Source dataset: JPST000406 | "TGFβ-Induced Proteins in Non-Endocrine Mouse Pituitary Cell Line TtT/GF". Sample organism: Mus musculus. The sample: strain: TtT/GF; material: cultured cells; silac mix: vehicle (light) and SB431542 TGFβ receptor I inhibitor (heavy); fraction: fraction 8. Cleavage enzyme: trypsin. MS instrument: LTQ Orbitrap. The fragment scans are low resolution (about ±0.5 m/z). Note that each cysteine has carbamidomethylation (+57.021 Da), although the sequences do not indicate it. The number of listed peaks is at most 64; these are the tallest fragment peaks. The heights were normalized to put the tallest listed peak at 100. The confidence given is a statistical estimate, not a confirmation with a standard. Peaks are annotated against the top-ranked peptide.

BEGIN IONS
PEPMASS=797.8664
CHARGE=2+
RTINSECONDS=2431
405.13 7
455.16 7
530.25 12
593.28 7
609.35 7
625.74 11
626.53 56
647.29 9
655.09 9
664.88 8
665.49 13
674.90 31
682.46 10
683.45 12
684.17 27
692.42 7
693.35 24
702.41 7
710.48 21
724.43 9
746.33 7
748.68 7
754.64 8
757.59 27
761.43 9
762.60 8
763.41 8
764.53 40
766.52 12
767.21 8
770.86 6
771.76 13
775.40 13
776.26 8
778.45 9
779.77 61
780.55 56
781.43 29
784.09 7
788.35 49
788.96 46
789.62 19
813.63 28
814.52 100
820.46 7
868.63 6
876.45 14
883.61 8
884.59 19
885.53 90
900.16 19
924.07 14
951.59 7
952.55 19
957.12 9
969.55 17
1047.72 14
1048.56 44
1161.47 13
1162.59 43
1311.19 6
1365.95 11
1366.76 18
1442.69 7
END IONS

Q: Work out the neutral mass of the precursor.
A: Neutral mass: 1593.718 Da; formula: (m/z − 1.00728) × 2.

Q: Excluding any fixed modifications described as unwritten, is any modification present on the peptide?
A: Yes, it bears a heavy SILAC label on K15.

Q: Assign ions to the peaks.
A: y6 (626.53); y7 +M (757.59); y8 +G (814.52); y9 +A (885.53); y10 +Y (1048.56); y11 +N (1162.59); y13 +GF (1366.76); y13 2+ (684.17); y14 2+ +E (748.68); b6 (710.48); b9 +AGM (969.55); b14 (1442.69); y6-NH3 (609.35); y9-NH3 (868.63); y13-H2O 2+ (674.90); b5-NH3 (530.25); b6-H2O (692.42); b6-NH3 (693.35); b7-H2O (763.41); b8-H2O (820.46); b9-H2O (951.59); b9-NH3 (952.55); a6 (682.46); precursor-H2O 2+ (788.96)

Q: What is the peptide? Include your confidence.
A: VEGFNYAGMGNSTNK[Label:13C(6)] (99%)